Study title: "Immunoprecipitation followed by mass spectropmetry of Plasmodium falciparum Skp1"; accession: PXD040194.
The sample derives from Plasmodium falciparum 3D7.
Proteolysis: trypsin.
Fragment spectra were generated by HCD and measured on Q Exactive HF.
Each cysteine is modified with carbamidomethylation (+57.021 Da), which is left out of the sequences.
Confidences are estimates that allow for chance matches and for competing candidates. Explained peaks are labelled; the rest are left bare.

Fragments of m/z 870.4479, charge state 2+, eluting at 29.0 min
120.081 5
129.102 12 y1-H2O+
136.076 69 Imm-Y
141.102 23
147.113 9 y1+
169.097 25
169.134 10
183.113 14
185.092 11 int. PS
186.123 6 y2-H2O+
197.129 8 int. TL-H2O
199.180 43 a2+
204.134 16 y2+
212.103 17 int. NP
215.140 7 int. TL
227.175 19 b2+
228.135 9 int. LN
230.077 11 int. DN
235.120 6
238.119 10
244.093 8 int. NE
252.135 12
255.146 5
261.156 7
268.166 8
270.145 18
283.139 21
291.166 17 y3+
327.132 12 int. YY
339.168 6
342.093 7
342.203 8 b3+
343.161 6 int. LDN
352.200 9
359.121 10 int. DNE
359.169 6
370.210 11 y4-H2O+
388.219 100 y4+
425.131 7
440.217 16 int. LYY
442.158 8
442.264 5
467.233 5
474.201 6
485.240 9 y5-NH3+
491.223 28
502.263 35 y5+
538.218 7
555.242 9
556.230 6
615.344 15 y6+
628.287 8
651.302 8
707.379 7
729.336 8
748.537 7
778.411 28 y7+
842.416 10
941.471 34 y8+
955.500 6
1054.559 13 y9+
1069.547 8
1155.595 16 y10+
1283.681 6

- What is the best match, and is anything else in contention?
  LLDNETLYYLNPSGK [secure, 99%]

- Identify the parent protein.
  S-adenosylmethionine synthase (PF3D7_0922200, Q7K6A4), residues 231 to 245.

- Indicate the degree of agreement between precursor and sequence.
  The expected m/z is 870.4462, making the error +2.0 ppm.

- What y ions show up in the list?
  y1, y2, y3, y4, y5, y6, y7, y8, y9 and y10.